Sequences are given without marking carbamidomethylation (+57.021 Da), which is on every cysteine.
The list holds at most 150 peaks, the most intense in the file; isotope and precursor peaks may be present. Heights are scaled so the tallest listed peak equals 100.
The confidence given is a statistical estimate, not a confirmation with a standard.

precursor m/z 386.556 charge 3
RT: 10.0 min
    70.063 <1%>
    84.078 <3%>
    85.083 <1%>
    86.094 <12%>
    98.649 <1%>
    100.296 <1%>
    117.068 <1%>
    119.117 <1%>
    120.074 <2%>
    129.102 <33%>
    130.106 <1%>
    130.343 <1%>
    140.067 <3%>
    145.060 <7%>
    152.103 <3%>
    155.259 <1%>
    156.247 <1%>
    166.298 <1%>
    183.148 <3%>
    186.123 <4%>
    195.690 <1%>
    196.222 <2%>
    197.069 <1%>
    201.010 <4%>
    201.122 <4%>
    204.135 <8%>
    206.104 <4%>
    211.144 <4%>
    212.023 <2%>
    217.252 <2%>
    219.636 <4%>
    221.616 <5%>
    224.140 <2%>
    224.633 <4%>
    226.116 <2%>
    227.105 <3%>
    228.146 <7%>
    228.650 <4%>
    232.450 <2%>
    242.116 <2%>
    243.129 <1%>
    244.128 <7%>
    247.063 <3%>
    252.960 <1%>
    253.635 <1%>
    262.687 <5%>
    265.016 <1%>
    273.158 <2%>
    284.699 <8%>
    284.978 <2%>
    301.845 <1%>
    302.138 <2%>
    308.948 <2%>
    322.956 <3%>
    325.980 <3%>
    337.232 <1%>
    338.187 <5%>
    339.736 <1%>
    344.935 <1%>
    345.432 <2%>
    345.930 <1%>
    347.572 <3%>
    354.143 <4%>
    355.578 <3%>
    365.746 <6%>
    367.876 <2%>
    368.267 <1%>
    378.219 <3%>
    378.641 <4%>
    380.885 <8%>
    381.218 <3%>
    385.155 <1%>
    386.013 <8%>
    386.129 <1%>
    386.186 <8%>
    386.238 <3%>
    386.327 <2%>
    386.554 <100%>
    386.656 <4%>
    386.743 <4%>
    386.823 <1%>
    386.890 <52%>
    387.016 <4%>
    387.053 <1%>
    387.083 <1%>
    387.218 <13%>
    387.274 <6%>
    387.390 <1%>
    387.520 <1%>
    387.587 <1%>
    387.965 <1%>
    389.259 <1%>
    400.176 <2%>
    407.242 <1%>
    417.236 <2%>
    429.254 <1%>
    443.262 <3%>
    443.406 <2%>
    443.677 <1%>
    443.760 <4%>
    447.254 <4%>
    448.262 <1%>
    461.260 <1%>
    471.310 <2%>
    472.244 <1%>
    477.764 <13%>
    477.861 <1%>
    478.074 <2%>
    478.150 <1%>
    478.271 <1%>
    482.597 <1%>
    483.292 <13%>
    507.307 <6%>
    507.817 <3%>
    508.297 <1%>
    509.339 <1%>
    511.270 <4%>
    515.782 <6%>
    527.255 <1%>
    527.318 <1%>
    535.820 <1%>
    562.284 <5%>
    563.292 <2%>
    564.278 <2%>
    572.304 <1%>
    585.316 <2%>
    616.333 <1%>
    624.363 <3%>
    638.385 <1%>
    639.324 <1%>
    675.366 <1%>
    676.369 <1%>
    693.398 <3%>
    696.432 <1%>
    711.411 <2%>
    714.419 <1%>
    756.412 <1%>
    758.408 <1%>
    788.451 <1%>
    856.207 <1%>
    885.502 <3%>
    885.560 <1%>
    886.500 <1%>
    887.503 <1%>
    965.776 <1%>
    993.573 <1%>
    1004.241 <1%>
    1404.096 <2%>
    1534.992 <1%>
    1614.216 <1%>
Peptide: SGKPLLDKDGK
Confidence in the match: very strong
Mods: none
Formula: C50H88N14O17
Theoretical neutral mass: 1156.6452 Da
Explained intensity: 44%
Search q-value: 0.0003
Measured neutral mass: 1156.646 Da
Labelled peaks:
mz,ion
70.063,P immonium
86.094,L/I immonium
117.068,a2
129.102,y1-H2O
130.106,y1-H2O isotope
145.060,b2
186.123,y2-H2O
204.135,y2
273.158,b3
302.138,y3-NH3
338.187,y6 2+
380.885,precursor-NH3 3+
381.218,precursor-NH3 3+ isotope
386.554,precursor 3+
429.254,y4-H2O
443.262,y8 2+
447.254,y4
472.244,LDKD internal
477.764,b9 2+
483.292,b5
507.307,y9 2+
535.820,y10 2+
562.284,y5
563.292,y5 isotope
675.366,y6
693.398,b7-H2O
711.411,b7
788.451,y7
885.502,y8
886.500,y8 isotope
887.503,y8 2nd isotope

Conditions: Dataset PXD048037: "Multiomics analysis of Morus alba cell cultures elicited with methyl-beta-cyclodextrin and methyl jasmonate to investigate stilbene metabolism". Species of origin: Morus alba. Recorded for this sample: material: suspension culture cells; extract: total protein, phenol extraction, tryptic digest. Protein cleavage by trypsin. Acquired on 6550 iFunnel Q-TOF LC/MS with CID.